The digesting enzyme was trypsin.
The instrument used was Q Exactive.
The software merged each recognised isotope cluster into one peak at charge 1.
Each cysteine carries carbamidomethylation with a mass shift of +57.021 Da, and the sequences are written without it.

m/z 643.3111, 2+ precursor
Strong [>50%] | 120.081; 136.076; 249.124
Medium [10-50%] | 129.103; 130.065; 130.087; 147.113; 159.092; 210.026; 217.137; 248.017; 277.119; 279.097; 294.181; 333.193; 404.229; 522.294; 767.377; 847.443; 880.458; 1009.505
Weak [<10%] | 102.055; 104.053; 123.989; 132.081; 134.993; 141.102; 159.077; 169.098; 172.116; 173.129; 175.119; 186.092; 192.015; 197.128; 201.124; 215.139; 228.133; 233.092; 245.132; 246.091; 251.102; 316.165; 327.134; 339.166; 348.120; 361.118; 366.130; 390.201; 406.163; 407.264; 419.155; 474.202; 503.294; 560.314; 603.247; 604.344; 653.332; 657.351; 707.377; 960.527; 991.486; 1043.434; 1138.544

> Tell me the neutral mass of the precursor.
Applying (m/z − 1.00728) × 2 yields 1284.608 Da.

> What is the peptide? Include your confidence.
FEELNMDLFK
Estimated confidence: 0.99

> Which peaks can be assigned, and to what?
147.113,y1
294.181,y2
407.264,y3
522.294,y4
653.332,y5
767.377,y6
880.458,y7
1009.505,y8
1138.544,y9
277.119,b2
406.163,b3
129.103,y1-H2O
130.087,y1-NH3
991.486,y8-H2O
249.124,a2
228.133,int(LN)
246.091,int(NM)
361.118,int(NMD)
474.202,int(LNMD)
102.055,Imm-E
104.053,Imm-M
120.081,Imm-F

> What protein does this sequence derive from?
Glucose-regulated protein 78, putative (Tb11.02.5450, Q384Q5), residues 329 to 338.